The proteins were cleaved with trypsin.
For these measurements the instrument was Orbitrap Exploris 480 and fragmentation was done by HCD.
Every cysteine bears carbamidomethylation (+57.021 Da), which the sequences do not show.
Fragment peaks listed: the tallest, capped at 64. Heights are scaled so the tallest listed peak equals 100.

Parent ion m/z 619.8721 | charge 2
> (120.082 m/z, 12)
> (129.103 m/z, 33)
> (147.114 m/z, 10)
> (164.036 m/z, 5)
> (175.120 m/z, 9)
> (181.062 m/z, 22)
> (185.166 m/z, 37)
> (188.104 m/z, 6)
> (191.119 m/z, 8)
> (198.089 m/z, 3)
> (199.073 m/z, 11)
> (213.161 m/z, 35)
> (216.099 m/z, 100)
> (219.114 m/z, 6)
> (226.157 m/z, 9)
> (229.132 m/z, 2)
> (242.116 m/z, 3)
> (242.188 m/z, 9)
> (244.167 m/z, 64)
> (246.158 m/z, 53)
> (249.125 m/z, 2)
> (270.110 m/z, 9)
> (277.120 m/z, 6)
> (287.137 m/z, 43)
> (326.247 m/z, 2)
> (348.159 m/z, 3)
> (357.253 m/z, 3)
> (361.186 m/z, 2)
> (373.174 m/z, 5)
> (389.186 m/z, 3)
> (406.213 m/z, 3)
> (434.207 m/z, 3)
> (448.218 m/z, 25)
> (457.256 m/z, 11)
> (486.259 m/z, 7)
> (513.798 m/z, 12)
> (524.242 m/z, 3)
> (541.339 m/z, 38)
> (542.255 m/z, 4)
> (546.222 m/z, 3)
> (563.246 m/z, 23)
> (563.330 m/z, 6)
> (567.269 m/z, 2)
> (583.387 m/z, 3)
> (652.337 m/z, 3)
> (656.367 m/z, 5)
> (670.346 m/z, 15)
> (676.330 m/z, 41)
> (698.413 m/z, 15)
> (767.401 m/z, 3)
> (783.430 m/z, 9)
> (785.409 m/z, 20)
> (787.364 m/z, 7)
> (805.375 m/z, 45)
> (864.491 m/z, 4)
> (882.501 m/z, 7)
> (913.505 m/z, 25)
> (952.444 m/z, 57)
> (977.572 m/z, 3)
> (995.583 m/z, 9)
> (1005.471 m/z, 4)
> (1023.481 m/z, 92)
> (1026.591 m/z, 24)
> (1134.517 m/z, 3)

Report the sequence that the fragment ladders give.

At charge 2+, a precursor m/z of 619.8721 gives a neutral mass of 1237.730 Da.

y ladder (C-terminus first), start = water + proton (19.018):
y1 147.114: +128.096 = K
y2 244.167: +97.053 = P
y3 357.253: +113.086 = L/I
y5 541.339: +184.086 = a gap that may be P + S (this step gives no order)
y6 656.367: +115.028 = D
y7 785.409: +129.042 = E
y8 913.505: +128.096 = K
y9 1026.591: +113.086 = L/I
Remainder from the last y ion to MH+: 212.15 = a gap that may be L/I + V (this step gives no order)

The b series goes from the N-terminus, and its starting value is a proton (1.007):
b2 213.161: +212.154 = a gap that may be L/I + V (this step gives no order)
b3 326.247: +113.086 = L/I
b5 583.387: +257.140 = a gap that may be E + K, or R + T (this step gives no order)
b6 698.413: +115.026 = D
b8 882.501: +184.088 = a gap that may be P + S (this step gives no order)
b9 995.583: +113.082 = L/I
Delta mass, final b ion to full peptide (MH+ minus water): 225.14 = a gap that may be K + P (this step gives no order)

These singly charged ions give only part of the sequence: [212.154 Da]LKED[184.088 Da]LPK. I and L are not distinguished.

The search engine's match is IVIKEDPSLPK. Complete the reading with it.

- IV: calculated 212.152, observed 212.154
- PS: calculated 184.085, observed 184.088
Total: 1237.728 Da calculated, 1237.730 Da from the precursor.

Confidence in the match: near certain, 99%
Fragment ions:
| m/z | ion |
|---|---|
| 147.114 | y1+ |
| 244.167 | y2+ |
| 357.253 | y3+ |
| 541.339 | y5+ |
| 656.367 | y6+ |
| 785.409 | y7+ |
| 913.505 | y8+ |
| 457.256 | y8++ |
| 1026.591 | y9+ |
| 513.798 | y9++ |
| 563.330 | y10++ |
| 213.161 | b2+ |
| 326.247 | b3+ |
| 583.387 | b5+ |
| 698.413 | b6+ |
| 882.501 | b8+ |
| 995.583 | b9+ |
| 129.103 | y1-H2O+ |
| 226.157 | y2-H2O+ |
| 767.401 | y7-H2O+ |
| 864.491 | b8-H2O+ |
| 977.572 | b9-H2O+ |
| 185.166 | a2+ |
| 373.174 | KED internal |
| 486.259 | IKED internal |